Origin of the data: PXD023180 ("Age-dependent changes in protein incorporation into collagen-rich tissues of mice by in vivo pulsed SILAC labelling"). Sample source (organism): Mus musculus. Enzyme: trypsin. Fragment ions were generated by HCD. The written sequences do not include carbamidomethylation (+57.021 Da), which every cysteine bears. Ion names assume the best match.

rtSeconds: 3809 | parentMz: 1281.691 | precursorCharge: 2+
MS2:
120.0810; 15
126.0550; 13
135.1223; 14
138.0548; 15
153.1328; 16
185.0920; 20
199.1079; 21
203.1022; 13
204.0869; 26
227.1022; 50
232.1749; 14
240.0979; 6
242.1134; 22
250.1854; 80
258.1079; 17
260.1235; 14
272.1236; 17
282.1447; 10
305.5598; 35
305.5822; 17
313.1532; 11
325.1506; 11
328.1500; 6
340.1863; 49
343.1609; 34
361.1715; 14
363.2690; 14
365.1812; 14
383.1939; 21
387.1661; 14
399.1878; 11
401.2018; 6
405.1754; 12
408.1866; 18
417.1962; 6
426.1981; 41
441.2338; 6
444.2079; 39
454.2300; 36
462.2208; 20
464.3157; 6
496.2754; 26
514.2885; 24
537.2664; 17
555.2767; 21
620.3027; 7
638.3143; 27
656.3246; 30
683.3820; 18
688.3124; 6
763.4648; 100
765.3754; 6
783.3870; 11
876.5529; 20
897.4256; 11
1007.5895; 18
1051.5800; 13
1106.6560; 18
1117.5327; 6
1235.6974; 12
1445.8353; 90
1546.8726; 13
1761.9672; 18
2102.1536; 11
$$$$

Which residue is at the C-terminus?
It is lysine (K).

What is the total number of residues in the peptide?
24 residues.

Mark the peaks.
135.12 -> y1-H2O; 153.13 -> y1; 185.09 -> b2-H2O; 199.11 -> internal TP; 203.10 -> b2; 227.10 -> internal PE; 232.17 -> y2-H2O; 242.11 -> internal TSA-H2O; 250.19 -> y2; 260.12 -> internal TSA; 272.12 -> b3-H2O; 328.15 -> internal TPE; 340.19 -> internal PEL; 343.16 -> b4-H2O; 361.17 -> b4; 363.27 -> y3; 399.19 -> internal ATPE; 401.20 -> internal PTTT; 441.23 -> internal TPEL; 444.21 -> b5-H2O; 454.23 -> internal PELN; 462.22 -> b5; 464.32 -> y4; 514.29 -> internal PTTTI; 555.28 -> internal PELNT; 656.32 -> internal PELNTT; 683.38 -> internal PLEVML; 688.31 -> b7; 763.46 -> y7; 783.39 -> b8-H2O; 876.55 -> y8; 897.43 -> b9-H2O; 1007.59 -> y9; 1106.66 -> y10; 1117.53 -> b11; 1235.70 -> y11; 1445.84 -> y13; 1546.87 -> y14; 1761.97 -> y16

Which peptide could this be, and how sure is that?
TTSATPELNTTPLEVMLPTTTIPK(+6)
Est. probability: 0.99

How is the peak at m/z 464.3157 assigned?
At m/z 464.3157: y4, corresponding to the last 4 residues (TIPK), charge 1+.

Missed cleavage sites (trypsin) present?
No missed cleavages.

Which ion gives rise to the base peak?
m/z 763.4648 is labelled y7, which refers to the last 7 residues (PTTTIPK), charge 1+.